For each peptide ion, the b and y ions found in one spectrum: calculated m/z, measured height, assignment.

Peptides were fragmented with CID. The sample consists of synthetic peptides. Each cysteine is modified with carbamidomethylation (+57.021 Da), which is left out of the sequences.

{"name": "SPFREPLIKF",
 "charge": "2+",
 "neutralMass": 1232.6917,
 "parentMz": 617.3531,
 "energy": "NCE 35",
 "peaks": [[185.092,2,"b2"],[294.181,184,"y2"],[309.156,1,"b5++"],[309.205,1,"y5++"],[332.160,5,"b3"],[357.682,6,"b6++"],[407.265,47,"y3"],[414.224,26,"b7++"],[451.777,6,"y7++"],[470.766,55,"b8++"],[488.262,53,"b4"],[520.349,18,"y4"],[525.311,59,"y8++"],[534.814,75,"b9++"],[573.837,20,"y9++"],[617.304,1,"b5"],[617.402,1,"y5"],[714.357,11,"b6"],[746.445,8,"y6"],[827.441,266,"b7"],[902.546,9,"y7"],[940.525,999,"b8"],[1049.614,10,"y8"],[1068.620,17,"b9"],[1146.667,1,"y9"]]}

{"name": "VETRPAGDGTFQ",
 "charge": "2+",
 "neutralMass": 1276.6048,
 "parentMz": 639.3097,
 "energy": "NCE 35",
 "peaks": [[229.118,102,"b2"],[294.145,339,"y2"],[330.166,45,"b3"],[356.193,3,"b7++"],[395.193,31,"y3"],[442.217,9,"b9++"],[452.214,113,"y4"],[474.730,13,"y9++"],[486.267,608,"b4"],[492.741,104,"b10++"],[525.254,325,"y10++"],[566.275,444,"b11++"],[567.241,176,"y5"],[583.320,23,"b5"],[589.775,67,"y11++"],[624.262,233,"y6"],[654.357,280,"b6"],[695.299,6,"y7"],[711.378,68,"b7"],[792.352,541,"y8"],[826.405,282,"b8"],[883.427,88,"b9"],[948.453,93,"y9"],[984.474,581,"b10"],[1049.501,221,"y10"],[1131.543,999,"b11"],[1178.544,6,"y11"]]}

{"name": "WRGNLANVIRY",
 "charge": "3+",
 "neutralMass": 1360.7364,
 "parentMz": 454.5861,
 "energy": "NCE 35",
 "peaks": [[172.097,3,"b2++"],[182.081,33,"y1"],[226.137,4,"y3++"],[257.630,5,"b4++"],[275.671,62,"y4++"],[314.172,73,"b5++"],[332.692,216,"y5++"],[338.182,188,"y2"],[343.188,15,"b2"],[349.690,845,"b6++"],[368.211,56,"y6++"],[400.209,6,"b3"],[406.712,233,"b7++"],[451.266,7,"y3"],[456.246,1,"b8++"],[481.775,19,"y8++"],[510.285,2,"y9++"],[512.788,80,"b9++"],[514.252,37,"b4"],[550.335,262,"y4"],[588.336,12,"y10++"],[590.839,139,"b10++"],[627.336,130,"b5"],[664.378,999,"y5"],[698.373,241,"b6"],[735.415,19,"y6"],[812.416,88,"b7"],[911.485,5,"b8"]]}

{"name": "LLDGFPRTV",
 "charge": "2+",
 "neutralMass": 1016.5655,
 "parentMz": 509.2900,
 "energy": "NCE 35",
 "peaks": [[219.134,23,"y2"],[227.175,106,"b2"],[310.182,17,"y5++"],[342.202,69,"b3"],[375.235,50,"y3"],[399.224,189,"b4"],[400.227,70,"b7++"],[450.751,999,"b8++"],[452.748,332,"y8++"],[472.288,308,"y4"],[546.292,74,"b5"],[619.356,49,"y5"],[643.345,127,"b6"],[676.378,52,"y6"],[791.405,260,"y7"],[799.446,22,"b7"],[900.494,96,"b8"],[904.489,10,"y8"]]}

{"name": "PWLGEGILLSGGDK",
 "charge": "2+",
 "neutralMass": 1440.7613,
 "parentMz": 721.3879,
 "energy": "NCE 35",
 "peaks": [[262.140,8,"y2"],[284.139,433,"b2"],[319.161,11,"y3"],[345.195,1,"y7++"],[376.183,70,"y4"],[397.223,189,"b3"],[430.248,3,"y9++"],[454.245,41,"b4"],[463.215,240,"y5"],[523.280,2,"y11++"],[576.299,182,"y6"],[579.822,8,"y12++"],[583.287,185,"b5"],[640.309,44,"b6"],[672.862,97,"y13++"],[689.383,325,"y7"],[753.393,113,"b7"],[802.467,83,"y8"],[859.488,470,"y9"],[866.477,112,"b8"],[979.561,115,"b9"],[988.531,160,"y10"],[1045.552,941,"y11"],[1066.593,60,"b10"],[1123.615,8,"b11"],[1158.636,999,"y12"],[1180.636,8,"b12"],[1295.663,60,"b13"],[1344.716,58,"y13"]]}

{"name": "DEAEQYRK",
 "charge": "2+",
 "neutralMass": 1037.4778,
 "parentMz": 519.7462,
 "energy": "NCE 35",
 "peaks": [[147.113,4,"y1"],[245.077,320,"b2"],[297.672,49,"y4++"],[303.214,94,"y2"],[316.114,139,"b3"],[362.193,53,"y5++"],[397.711,999,"y6++"],[445.157,99,"b4"],[446.693,42,"b7++"],[462.233,995,"y7++"],[466.277,471,"y3"],[573.215,53,"b5"],[594.336,409,"y4"],[723.378,307,"y5"],[736.278,20,"b6"],[794.416,352,"y6"],[892.380,165,"b7"],[923.458,2,"y7"]]}

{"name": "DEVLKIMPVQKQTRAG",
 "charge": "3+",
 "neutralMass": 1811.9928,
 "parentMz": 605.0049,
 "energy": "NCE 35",
 "peaks": [[245.077,308,"b2"],[266.646,8,"y5++"],[293.166,3,"b5++"],[303.178,20,"y3"],[330.693,52,"y6++"],[344.145,265,"b3"],[394.722,49,"y7++"],[404.225,149,"y4"],[415.228,12,"b7++"],[444.257,16,"y8++"],[457.229,95,"b4"],[463.754,51,"b8++"],[492.783,633,"y9++"],[513.289,18,"b9++"],[532.284,515,"y5"],[558.303,276,"y10++"],[577.318,51,"b10++"],[585.324,75,"b5"],[614.845,384,"y11++"],[641.365,18,"b11++"],[660.379,385,"y6"],[678.893,999,"y12++"],[698.408,154,"b6"],[705.395,30,"b12++"],[735.435,914,"y13++"],[784.969,405,"y14++"],[788.437,284,"y7"],[829.449,200,"b7"],[849.490,10,"y15++"],[869.488,13,"b15++"],[887.506,31,"y8"],[926.502,10,"b8"],[984.559,163,"y9"],[1025.570,102,"b9"],[1115.599,33,"y10"],[1153.629,59,"b10"],[1228.683,12,"y11"],[1281.724,10,"b11"],[1356.778,1,"y12"]]}

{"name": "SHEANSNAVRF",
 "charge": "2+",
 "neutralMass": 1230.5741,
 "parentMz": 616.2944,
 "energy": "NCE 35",
 "peaks": [[225.098,558,"b2"],[270.114,1,"b5++"],[303.672,4,"y5++"],[313.630,1,"b6++"],[322.187,176,"y2"],[347.188,1,"y6++"],[354.141,348,"b3"],[404.209,7,"y7++"],[406.170,8,"b8++"],[421.256,78,"y3"],[425.178,126,"b4"],[439.728,1,"y8++"],[492.293,86,"y4"],[504.249,13,"y9++"],[533.755,473,"b10++"],[539.221,146,"b5"],[572.778,293,"y10++"],[606.336,88,"y5"],[626.253,17,"b6"],[693.368,193,"y6"],[740.296,39,"b7"],[807.411,330,"y7"],[811.333,67,"b8"],[878.448,673,"y8"],[910.401,144,"b9"],[1007.490,999,"y9"],[1066.502,3,"b10"],[1144.549,1,"y10"]]}

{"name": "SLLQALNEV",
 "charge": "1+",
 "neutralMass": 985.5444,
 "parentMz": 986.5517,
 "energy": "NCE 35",
 "peaks": [[314.207,9,"b3"],[361.172,7,"y3"],[442.266,16,"b4"],[474.256,13,"y4"],[513.303,116,"b5"],[545.293,74,"y5"],[626.387,251,"b6"],[673.352,103,"y6"],[740.430,145,"b7"],[786.436,97,"y7"],[869.473,999,"b8"],[899.520,3,"y8"]]}

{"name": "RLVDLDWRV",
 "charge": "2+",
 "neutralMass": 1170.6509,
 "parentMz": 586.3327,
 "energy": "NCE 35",
 "peaks": [[242.648,1,"b4++"],[270.192,2,"b2"],[274.187,4,"y2"],[288.150,1,"y4++"],[299.190,2,"b5++"],[369.261,10,"b3"],[402.206,1,"y6++"],[460.267,999,"y3"],[484.288,193,"b4"],[508.282,5,"y8++"],[527.793,56,"b8++"],[575.294,3,"y4"],[597.372,7,"b5"],[688.378,116,"y5"],[712.399,978,"b6"],[803.405,5,"y6"],[898.478,10,"b7"],[902.473,4,"y7"],[1015.557,10,"y8"]]}

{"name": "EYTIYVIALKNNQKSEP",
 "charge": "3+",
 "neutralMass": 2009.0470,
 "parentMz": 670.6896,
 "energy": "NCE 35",
 "peaks": [[245.113,2,"y2"],[293.113,9,"b2"],[332.145,2,"y3"],[394.161,5,"b3"],[408.696,3,"y7++"],[460.240,14,"y4"],[472.743,64,"y8++"],[529.285,64,"y9++"],[564.804,168,"y10++"],[588.299,7,"y5"],[597.842,22,"b10++"],[621.346,168,"y11++"],[654.864,13,"b11++"],[670.308,2,"b5"],[702.342,13,"y6"],[752.412,999,"y13++"],[769.377,7,"b6"],[775.914,7,"b13++"],[808.954,87,"y14++"],[816.385,67,"y7"],[839.962,2,"b14++"],[859.478,160,"y15++"],[882.461,14,"b7"],[883.478,13,"b15++"],[941.009,33,"y16++"],[944.480,6,"y8"],[947.999,81,"b16++"],[953.498,3,"b8"],[1057.564,3,"y9"],[1066.582,3,"b9"],[1128.601,5,"y10"],[1194.677,1,"b10"]]}

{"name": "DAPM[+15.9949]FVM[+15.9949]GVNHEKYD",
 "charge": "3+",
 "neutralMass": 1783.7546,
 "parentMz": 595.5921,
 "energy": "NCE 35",
 "peaks": [[187.071,36,"b2"],[213.105,6,"y3++"],[284.124,10,"b3"],[297.108,14,"y2"],[346.156,9,"y5++"],[403.177,20,"y6++"],[425.203,14,"y3"],[431.159,25,"b4"],[452.712,18,"y7++"],[481.222,73,"y8++"],[554.740,186,"y9++"],[578.228,130,"b5"],[604.274,174,"y10++"],[616.265,6,"b11++"],[677.808,221,"y11++"],[680.787,5,"b12++"],[691.305,10,"y5"],[751.326,222,"y12++"],[799.853,999,"y13++"],[805.348,15,"y6"],[824.332,27,"b7"],[826.366,40,"b14++"],[835.371,6,"y14++"],[881.353,3,"b8"],[904.416,3,"y7"],[961.437,10,"y8"],[980.422,3,"b9"],[1094.464,1,"b10"],[1207.541,1,"y10"],[1354.610,1,"y11"],[1360.566,1,"b12"]]}

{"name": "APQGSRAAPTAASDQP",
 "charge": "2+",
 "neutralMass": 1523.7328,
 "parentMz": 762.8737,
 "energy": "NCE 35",
 "peaks": [[244.129,10,"y2"],[297.156,9,"b3"],[359.156,2,"y3"],[370.196,7,"b8++"],[446.188,16,"y4"],[469.246,6,"b10++"],[504.765,38,"b11++"],[517.225,22,"y5"],[540.283,31,"b12++"],[583.799,32,"b13++"],[586.289,1,"y12++"],[588.262,13,"y6"],[597.310,16,"b6"],[641.313,128,"b14++"],[668.347,49,"b7"],[678.829,14,"y14++"],[689.310,2,"y7"],[705.342,999,"b15++"],[727.355,32,"y15++"],[739.385,413,"b8"],[786.363,262,"y8"],[836.437,6,"b9"],[857.400,21,"y9"],[928.437,6,"y10"],[937.485,24,"b10"],[1008.522,108,"b11"],[1079.559,119,"b12"],[1166.591,43,"b13"],[1228.592,14,"y13"],[1281.618,57,"b14"],[1409.677,23,"b15"]]}